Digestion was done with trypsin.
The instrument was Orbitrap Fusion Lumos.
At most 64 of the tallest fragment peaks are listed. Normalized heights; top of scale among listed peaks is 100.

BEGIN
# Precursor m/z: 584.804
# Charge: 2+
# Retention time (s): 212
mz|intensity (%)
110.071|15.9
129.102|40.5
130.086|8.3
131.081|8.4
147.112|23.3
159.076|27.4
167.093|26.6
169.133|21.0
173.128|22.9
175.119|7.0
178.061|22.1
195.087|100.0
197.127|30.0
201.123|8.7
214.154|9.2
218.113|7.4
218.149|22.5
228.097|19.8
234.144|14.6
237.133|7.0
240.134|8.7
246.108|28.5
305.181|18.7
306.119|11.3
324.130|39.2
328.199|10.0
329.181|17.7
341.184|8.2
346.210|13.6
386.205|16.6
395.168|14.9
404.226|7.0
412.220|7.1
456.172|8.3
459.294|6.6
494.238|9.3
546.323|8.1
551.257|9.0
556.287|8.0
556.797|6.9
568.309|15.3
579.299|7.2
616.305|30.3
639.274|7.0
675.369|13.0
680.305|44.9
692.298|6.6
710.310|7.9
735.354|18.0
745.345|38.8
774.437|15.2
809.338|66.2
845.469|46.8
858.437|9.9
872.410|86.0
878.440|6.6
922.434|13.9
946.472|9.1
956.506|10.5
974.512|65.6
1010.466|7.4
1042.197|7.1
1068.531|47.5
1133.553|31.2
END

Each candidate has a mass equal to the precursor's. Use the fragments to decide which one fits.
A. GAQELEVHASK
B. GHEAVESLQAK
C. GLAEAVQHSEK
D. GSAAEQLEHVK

GHEAVESLQAK, choice B. Count the b and y ions that match: 4 for A, 15 for B, 2 for C and 2 for D.

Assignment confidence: 0.99
Fragment ions:
- b2, 195.087
- y9, 974.512
- y8, 845.469
- y1-H2O, 129.102
- b3, 324.130
- a2, 167.093
- y1, 147.112
- y2, 218.149
- y3-NH3, 329.181
- Imm-H, 110.071
- y7, 774.437
- b4, 395.168
- y3, 346.210
- y6, 675.369
- b3-H2O, 306.119
- y9-H2O, 956.506
- y3-H2O, 328.199
- b5, 494.238
- y2-NH3, 201.123
- y1-NH3, 130.086
- y5, 546.323
- y10^2, 556.287
- b7, 710.310
- y4, 459.294
- b7-H2O, 692.298
Likely co-fragmented peptide: TGSLEEM[Oxidation]TQR (2+), giving b2 159.076, y1 175.119, b3 246.108, y3 404.226, y4 551.257, y5 680.305, y7 922.434